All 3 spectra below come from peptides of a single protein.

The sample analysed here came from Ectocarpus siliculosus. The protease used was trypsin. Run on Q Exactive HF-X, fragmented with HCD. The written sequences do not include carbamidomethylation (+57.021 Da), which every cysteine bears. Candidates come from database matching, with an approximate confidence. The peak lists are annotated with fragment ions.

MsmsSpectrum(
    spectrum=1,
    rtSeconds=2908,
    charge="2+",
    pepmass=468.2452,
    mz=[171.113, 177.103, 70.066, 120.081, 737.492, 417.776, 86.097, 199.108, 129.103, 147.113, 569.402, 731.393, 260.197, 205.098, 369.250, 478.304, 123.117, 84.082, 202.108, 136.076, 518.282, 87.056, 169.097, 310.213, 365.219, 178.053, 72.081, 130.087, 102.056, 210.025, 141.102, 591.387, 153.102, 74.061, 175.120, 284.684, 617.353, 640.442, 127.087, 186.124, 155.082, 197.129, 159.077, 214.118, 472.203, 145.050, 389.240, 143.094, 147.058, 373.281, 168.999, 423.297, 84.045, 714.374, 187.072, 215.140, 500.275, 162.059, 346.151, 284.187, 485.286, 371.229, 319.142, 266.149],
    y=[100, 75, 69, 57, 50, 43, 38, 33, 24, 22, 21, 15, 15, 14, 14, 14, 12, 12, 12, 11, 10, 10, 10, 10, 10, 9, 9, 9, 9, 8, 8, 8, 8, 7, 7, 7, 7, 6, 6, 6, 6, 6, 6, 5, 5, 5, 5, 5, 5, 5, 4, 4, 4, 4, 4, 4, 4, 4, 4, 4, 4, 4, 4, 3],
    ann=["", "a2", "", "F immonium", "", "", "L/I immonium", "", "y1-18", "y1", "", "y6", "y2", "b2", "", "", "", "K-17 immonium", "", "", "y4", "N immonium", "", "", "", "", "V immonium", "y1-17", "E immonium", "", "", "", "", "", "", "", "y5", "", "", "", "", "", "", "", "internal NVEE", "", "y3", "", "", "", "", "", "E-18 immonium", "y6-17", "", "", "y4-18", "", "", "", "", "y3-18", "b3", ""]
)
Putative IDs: {"GFNVEELK": "near certain"}
Probably co-isolated: TPPAPVLLK, charge 2, m/z 468.30; its peaks: b2 199.108 | y3 373.281 | y5 569.402 | y6 640.442 | y7 737.492

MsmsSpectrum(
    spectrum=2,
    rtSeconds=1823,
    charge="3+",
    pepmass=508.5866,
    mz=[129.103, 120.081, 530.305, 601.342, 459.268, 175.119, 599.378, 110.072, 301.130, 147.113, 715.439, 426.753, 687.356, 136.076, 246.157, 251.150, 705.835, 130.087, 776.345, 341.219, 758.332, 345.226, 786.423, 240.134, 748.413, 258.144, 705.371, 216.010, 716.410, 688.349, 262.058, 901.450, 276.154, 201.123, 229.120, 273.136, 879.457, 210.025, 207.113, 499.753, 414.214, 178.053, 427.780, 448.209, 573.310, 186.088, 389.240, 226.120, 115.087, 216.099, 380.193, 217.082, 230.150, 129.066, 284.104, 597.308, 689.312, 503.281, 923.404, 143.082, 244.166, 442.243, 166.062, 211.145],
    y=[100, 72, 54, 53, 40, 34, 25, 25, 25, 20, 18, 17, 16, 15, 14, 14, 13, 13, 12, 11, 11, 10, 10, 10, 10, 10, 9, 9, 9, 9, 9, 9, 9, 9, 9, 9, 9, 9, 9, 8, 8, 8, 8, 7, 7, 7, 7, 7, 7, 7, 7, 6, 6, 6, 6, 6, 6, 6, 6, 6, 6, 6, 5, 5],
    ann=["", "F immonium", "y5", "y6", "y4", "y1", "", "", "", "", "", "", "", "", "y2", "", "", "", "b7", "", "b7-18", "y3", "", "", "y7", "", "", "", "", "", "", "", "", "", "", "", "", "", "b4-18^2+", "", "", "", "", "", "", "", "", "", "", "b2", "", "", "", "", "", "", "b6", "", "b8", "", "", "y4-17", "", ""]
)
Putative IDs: {"TNKSEESFAANVAR": "near certain"}
Probably co-isolated: IDVNNANVR, charge 2, m/z 507.77; its peaks: b2 229.120 | y5 573.310 | y6 687.356 | y7 786.423 | y8 901.450

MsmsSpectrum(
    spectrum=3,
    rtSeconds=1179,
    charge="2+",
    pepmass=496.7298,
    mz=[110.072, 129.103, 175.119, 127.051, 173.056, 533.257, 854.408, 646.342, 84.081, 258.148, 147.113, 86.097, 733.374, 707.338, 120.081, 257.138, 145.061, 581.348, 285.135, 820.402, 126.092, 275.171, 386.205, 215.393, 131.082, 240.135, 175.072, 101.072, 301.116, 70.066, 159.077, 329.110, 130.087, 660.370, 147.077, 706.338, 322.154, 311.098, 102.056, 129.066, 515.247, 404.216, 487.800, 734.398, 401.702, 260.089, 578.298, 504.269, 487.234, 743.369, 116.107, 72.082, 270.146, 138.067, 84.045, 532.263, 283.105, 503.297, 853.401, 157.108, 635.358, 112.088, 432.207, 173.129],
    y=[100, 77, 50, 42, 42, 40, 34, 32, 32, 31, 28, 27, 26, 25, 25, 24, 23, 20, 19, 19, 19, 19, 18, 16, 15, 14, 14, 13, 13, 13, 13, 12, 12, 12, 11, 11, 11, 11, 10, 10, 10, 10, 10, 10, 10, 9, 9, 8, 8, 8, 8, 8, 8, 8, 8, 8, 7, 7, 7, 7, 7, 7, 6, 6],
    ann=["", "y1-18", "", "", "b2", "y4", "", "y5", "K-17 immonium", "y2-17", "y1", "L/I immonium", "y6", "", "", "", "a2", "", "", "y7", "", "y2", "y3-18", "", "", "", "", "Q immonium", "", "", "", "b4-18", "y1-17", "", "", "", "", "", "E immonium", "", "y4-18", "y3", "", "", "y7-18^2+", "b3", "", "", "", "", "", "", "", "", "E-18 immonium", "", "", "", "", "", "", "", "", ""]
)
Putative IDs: {"GDSSLEEQK": "near certain"}

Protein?
60S ribosomal protein L13 (Esi_0084_0036, D7G7K6).

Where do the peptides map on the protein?
GFNVEELK (73-80), TNKSEESFAANVAR (101-114), GDSSLEEQK (136-144).

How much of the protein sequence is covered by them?
That is 31 of 204 residues, so 15%.